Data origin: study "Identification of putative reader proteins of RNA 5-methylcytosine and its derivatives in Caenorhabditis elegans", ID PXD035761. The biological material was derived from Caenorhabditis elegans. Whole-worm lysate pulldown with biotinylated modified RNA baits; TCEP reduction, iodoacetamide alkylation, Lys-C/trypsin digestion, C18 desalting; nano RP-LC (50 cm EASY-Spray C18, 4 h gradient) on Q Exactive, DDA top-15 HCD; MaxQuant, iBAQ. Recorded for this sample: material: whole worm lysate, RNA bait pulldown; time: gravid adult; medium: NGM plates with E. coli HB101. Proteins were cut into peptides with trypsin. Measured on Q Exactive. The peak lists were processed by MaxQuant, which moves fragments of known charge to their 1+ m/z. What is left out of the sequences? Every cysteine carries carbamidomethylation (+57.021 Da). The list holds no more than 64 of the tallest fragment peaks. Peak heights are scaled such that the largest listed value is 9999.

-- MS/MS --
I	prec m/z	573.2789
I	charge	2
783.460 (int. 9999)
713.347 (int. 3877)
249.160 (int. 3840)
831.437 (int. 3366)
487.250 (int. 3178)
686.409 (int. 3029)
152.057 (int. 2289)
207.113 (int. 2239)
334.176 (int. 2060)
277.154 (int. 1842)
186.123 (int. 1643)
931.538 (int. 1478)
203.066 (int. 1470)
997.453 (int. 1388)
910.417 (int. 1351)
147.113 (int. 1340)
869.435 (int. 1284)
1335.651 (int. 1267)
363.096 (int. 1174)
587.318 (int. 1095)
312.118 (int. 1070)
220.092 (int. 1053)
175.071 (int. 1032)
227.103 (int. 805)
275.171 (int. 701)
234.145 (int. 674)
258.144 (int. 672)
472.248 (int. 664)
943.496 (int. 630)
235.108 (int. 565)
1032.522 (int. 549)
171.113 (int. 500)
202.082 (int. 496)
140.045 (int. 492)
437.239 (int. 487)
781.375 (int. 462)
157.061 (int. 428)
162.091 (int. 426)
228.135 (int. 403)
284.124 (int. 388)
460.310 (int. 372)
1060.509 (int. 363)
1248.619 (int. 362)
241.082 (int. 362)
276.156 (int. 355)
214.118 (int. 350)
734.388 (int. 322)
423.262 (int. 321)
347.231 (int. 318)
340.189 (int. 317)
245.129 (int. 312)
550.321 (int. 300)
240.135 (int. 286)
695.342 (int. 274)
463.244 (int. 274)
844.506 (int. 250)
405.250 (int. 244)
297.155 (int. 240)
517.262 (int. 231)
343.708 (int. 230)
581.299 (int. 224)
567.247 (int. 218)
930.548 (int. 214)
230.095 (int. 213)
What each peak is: y1 +K = 147.113, y2 +S = 234.145, y3 +L = 347.231, y4 +L = 460.310, y6 +PE = 686.409, y6 2+ = 343.708, y7 +P = 783.460, y8 +C = 943.496, y8 2+ = 472.248, b2 +SD = 203.066, b3 +C = 363.096, y8-H2O 2+ = 463.244, a2 = 175.071, internal PEL = 340.189, internal PPEL = 437.239, internal PPELL = 550.321
Interpretation: SDCPPELLSK
Confidence in the match: 99%
Share of listed intensity explained: 32%
Bonds covered: 7 of 9
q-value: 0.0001
From protein: Serine/threonine-protein kinase spk-1 (spk-1, Q03563)
Protein positions: 914-923
Taxon: Caenorhabditis elegans